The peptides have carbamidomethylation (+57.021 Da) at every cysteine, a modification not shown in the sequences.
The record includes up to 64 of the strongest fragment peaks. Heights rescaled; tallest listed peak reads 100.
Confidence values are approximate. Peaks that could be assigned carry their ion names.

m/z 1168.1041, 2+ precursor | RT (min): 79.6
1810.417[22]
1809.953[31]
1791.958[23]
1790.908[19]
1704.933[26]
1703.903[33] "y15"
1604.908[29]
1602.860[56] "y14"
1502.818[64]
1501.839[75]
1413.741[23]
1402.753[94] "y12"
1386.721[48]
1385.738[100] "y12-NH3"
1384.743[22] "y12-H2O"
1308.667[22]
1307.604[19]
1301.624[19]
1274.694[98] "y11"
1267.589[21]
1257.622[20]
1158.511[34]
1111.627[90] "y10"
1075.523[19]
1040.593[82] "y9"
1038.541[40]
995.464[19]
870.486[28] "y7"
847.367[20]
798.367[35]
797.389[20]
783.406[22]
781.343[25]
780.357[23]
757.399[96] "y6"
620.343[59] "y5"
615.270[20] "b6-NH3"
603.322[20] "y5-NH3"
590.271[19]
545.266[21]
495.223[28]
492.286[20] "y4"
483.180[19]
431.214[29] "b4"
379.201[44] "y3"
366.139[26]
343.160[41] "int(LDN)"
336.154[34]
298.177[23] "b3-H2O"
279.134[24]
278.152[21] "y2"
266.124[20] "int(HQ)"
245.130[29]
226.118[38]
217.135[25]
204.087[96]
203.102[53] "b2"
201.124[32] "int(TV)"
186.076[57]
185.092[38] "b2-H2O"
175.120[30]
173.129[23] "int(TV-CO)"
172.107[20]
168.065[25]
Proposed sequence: TTLDNSTTVQYAGLLHQLTMK
Certainty: 99%
Calculated mass: 2334.1889 Da; Intensity explained: 49%; Cleavages seen: 14 of 20; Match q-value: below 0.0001; Precursor neutral mass: 2334.194 Da; Stretches of unproven order: L3-D4, N5-S6, T8-V9, G13-L14, M20-K21

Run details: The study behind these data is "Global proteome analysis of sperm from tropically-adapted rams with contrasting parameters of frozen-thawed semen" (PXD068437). This sample is of Ovis aries origin. The sample: strain: hair sheep. Proteins were subjected to digestion with trypsin. MS instrument: Q Exactive Plus.